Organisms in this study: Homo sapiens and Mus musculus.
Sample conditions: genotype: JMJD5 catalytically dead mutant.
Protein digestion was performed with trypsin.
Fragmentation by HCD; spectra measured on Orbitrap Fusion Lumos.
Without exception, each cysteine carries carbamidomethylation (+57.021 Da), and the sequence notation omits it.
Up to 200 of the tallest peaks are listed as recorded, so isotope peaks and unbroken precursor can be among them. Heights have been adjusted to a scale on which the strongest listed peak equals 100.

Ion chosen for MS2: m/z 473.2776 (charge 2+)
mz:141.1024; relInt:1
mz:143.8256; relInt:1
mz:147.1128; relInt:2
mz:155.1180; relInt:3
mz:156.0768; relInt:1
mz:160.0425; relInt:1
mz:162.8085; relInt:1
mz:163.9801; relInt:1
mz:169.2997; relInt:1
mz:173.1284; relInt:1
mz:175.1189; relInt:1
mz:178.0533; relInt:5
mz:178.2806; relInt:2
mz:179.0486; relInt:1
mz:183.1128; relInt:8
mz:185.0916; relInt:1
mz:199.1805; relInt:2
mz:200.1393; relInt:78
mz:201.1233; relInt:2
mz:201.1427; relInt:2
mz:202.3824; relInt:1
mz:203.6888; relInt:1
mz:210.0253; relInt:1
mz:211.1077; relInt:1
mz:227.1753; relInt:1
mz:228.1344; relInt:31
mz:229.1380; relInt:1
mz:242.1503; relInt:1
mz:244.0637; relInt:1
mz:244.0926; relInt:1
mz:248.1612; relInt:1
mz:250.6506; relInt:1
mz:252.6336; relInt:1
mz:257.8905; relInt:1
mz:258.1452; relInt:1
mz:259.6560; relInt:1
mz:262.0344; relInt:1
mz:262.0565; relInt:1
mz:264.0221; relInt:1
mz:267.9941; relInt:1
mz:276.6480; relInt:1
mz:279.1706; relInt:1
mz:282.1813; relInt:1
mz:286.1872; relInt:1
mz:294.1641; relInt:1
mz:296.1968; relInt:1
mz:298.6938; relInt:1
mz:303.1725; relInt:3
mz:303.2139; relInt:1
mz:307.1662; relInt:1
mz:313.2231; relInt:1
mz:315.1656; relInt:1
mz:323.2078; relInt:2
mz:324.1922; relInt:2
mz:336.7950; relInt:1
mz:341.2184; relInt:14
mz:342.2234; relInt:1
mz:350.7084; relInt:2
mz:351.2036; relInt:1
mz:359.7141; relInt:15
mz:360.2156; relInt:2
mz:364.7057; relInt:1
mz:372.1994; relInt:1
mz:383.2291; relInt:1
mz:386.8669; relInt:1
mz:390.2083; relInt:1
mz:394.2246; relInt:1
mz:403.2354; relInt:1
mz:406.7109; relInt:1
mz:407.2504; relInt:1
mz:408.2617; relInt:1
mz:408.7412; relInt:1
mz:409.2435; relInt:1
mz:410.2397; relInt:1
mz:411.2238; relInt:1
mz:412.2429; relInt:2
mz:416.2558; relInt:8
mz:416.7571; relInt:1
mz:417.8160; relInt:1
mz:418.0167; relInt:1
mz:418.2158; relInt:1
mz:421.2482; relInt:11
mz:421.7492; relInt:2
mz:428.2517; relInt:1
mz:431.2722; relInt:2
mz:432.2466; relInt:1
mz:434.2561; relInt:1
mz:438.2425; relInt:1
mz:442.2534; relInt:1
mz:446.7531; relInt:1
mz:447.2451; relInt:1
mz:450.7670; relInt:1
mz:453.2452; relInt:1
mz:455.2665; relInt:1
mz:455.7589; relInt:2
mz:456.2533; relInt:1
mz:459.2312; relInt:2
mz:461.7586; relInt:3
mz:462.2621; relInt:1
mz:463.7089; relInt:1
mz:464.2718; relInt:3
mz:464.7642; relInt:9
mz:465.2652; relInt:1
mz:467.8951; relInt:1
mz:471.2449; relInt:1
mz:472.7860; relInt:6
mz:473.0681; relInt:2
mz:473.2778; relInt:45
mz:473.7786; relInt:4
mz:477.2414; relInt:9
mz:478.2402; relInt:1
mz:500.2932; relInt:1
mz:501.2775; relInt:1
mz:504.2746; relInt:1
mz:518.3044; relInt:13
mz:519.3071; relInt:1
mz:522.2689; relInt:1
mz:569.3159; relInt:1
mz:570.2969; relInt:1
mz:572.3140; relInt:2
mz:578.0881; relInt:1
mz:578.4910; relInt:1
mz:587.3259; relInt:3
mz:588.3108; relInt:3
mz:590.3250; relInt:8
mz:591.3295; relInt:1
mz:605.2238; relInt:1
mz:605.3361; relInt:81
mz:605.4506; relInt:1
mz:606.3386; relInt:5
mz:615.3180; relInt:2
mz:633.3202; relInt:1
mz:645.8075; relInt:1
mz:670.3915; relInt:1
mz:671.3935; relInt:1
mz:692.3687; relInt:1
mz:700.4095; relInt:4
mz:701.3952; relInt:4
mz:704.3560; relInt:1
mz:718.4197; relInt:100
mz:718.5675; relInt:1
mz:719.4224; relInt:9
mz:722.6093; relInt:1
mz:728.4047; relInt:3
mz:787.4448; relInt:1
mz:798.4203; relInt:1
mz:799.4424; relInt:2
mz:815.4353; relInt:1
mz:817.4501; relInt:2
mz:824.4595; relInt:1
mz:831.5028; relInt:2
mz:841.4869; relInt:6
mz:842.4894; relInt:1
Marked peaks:
mz,ion
147.1128,y1
173.1284,internal LS-CO
183.1128,internal LS-H2O
199.1805,internal LL-CO
200.1393,a2
201.1233,internal LS
201.1427,a2 13C
211.1077,b2-NH3
227.1753,internal LL
228.1344,b2
229.1380,b2 13C
250.6506,y4-H2O++
259.6560,y4++
286.1872,y2-NH3
294.1641,y5-H2O++
303.1725,y5++
303.2139,y2
313.2231,a3
323.2078,b3-H2O
324.1922,b3-NH3
341.2184,b3
342.2234,b3 13C
350.7084,y6-H2O++
351.2036,y6-NH3++
359.7141,y6++
360.2156,y6++ 13C
372.1994,internal SQR
407.2504,y7-H2O++
410.2397,b4-H2O
411.2238,b4-NH3
416.2558,y7++
416.7571,y7++ 13C
428.2517,b4
431.2722,y3
459.2312,internal SSQR
464.2718,precursor-H2O++
464.7642,precursor-NH3++
465.2652,precursor-NH3++ 13C
473.2778,precursor++
473.7786,precursor++ 13C
500.2932,y4-H2O
501.2775,y4-NH3
518.3044,y4
519.3071,y4 13C
587.3259,y5-H2O
588.3108,y5-NH3
605.3361,y5
606.3386,y5 13C
700.4095,y6-H2O
701.3952,y6-NH3
718.4197,y6
719.4224,y6 13C
799.4424,b7
831.5028,y7
Suggested sequence: NLLSSQRK
Estimated probability: 99%
Modified residues: none
Molecular formula: C39H72N14O13
Calculated monoisotopic mass: 944.5403 Da
Bonds covered: 7 of 7
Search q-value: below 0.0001
Protein match: Ubiquitin carboxyl-terminal hydrolase 53 (USP53, Q70EK8)
Position in protein: 457-464
Organism: Homo sapiens
Apparently also in the isolation window: GALAETGAGAK (2+, m/z 473.25): b3 242.1503, y6 504.2746, y7 633.3202, y8 704.3560